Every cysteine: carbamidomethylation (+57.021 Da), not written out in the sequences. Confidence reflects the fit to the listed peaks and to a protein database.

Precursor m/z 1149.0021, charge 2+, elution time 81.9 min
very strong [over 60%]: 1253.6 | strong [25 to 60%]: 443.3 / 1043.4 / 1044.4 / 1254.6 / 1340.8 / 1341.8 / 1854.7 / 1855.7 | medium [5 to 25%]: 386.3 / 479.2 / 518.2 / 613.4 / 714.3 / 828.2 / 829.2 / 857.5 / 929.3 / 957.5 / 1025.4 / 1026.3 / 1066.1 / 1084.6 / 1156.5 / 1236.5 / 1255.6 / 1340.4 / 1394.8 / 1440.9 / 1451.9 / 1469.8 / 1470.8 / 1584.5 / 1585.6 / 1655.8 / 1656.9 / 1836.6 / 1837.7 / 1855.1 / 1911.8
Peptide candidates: {"YFESDADESPLGEEDAVGPAAK": "confident, 99%"}
Mods: none
Calculated monoisotopic mass: 2296.0019 Da
Intensity explained: 77%
Bond coverage: 11 of 21
Protein: Non-specific serine/threonine protein kinase (AB1Y20_014301, A0AB34IFE2)
Location: 467-488
Annotated peaks: y4 386.3, y5 443.3, y7 613.4, b7 828.2, b7 13C 829.2, y9 857.5, a8 929.3, b8 957.5, y11-H2O 1025.4, b9-H2O 1026.3, y11 1043.4, b9 1044.4, y12 1156.5, b11-H2O 1236.5, y13 1253.6, y14 1340.8, y14 13C 1341.8, b13 1440.9, y15-H2O 1451.9, y15 1469.8, y15 13C 1470.8, y16 1584.5, y16 13C 1585.6, y17 1655.8, y17 13C 1656.9, b17-H2O 1836.6, b17-H2O 13C 1837.7, b17 1854.7, b18 1911.8

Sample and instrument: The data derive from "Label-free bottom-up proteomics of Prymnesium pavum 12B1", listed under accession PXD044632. Sample species: Prymnesium parvum. Proteolytic enzyme: trypsin. These are CID spectra acquired on Orbitrap Fusion. MS2 resolution: low (0.5 m/z tolerance).